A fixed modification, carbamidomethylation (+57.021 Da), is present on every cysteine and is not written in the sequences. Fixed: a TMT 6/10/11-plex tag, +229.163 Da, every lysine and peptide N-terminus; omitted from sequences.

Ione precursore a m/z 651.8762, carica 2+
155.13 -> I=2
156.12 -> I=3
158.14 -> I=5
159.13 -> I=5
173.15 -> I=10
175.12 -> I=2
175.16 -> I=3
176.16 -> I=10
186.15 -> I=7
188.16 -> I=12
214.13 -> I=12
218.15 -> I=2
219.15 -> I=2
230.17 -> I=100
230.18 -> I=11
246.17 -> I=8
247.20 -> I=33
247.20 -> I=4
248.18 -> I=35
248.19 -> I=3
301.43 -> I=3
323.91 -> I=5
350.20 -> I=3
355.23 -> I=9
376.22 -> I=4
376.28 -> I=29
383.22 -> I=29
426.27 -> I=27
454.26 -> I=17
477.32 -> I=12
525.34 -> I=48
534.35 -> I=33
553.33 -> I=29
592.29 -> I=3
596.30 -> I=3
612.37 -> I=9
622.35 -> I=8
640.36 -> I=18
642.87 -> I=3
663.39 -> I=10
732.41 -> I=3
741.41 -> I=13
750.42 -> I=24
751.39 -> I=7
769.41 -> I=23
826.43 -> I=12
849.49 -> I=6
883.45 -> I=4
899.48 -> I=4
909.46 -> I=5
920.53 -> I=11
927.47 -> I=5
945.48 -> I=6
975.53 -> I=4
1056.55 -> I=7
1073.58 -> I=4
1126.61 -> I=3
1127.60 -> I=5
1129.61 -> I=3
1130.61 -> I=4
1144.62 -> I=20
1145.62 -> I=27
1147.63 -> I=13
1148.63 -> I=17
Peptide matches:
- H(+15.99)AVSEGTK [90%]
Formula: C50[13C]8H97N13[15N]2O18; Calculated monoisotopic mass: 1301.7345 Da; Error: +2.6 ppm; Intensity explained: 62%; Bonds covered: 7 of 7; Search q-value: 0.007; Observed mass: 1301.738 Da; Order not fixed by the main ion series: none
Interpreted peaks: 376.28 (y1), 477.32 (y2), 534.35 (y3), 663.39 (y4), 750.42 (y5), 849.49 (y6), 920.53 (y7), 383.22 (b1), 454.26 (b2), 553.33 (b3), 640.36 (b4), 769.41 (b5), 826.43 (b6), 927.47 (b7), 732.41 (y5-H2O), 622.35 (b4-H2O), 751.39 (b5-H2O), 909.46 (b7-H2O), 355.23 (a1), 426.27 (a2), 525.34 (a3), 612.37 (a4), 741.41 (a5), 899.48 (a7), 642.87 (parent-H2O 2+), 230.17 (whole tag)

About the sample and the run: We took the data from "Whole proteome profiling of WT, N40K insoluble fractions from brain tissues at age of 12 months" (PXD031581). The biological source of the sample is Mus musculus. Conditions of this sample: run type: fraction series; material: hippocampus; time: 12 months of age; extract: RIPA-insoluble fraction (8 M urea, 2% SDS); tmt mix: wild type and N40K transgenic; fraction: 35. Protein cleavage by trypsin. Fragment spectra were generated by HCD and measured on Q Exactive HF.